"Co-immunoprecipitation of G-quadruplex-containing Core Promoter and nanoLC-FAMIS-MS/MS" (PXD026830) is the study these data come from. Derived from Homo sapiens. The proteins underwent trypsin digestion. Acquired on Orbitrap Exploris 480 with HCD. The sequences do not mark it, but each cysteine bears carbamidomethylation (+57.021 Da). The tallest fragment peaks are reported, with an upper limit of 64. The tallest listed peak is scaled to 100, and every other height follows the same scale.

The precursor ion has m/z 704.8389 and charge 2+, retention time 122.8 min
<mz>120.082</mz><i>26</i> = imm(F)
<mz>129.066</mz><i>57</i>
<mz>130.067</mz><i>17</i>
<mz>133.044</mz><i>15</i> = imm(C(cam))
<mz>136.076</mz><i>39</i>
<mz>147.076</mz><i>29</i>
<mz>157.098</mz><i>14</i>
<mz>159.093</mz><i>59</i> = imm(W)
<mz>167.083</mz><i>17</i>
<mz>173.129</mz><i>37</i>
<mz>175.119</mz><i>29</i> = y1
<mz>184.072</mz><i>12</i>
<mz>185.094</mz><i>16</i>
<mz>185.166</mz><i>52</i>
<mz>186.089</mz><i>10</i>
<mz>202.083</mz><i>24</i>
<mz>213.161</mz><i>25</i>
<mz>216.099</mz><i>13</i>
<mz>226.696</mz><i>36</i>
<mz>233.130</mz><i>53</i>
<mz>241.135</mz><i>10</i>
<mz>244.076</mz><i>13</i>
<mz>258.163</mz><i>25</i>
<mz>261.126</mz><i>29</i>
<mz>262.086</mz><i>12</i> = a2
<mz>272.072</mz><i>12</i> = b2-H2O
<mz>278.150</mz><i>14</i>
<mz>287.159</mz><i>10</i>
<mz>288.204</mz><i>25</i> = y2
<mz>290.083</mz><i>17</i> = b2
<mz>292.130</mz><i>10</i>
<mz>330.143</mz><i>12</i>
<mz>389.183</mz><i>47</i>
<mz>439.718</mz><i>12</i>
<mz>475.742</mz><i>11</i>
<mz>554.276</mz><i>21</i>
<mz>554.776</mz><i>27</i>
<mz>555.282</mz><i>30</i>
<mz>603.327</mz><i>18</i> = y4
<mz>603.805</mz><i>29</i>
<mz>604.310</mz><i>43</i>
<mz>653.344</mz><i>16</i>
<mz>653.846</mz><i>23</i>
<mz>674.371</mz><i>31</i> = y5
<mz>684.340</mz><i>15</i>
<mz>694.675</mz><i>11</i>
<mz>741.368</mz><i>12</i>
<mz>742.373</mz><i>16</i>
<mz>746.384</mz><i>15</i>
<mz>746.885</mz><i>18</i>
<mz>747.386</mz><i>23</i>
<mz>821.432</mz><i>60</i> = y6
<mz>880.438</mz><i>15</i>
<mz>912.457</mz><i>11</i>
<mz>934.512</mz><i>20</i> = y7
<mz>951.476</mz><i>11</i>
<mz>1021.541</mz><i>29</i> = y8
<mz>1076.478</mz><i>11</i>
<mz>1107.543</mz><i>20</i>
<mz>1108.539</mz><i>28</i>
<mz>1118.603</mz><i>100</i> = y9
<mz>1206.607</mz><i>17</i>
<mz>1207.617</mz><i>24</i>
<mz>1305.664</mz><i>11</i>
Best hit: ECPSIFAWEIR isolated at M+1 - 90%
Molecular formula: C64H94N16O18S
Explained intensity: 29%
Precursor neutral mass: 1407.663 Da (M+1 peak)
Stretches of unproven order: E1-C2, W8-E9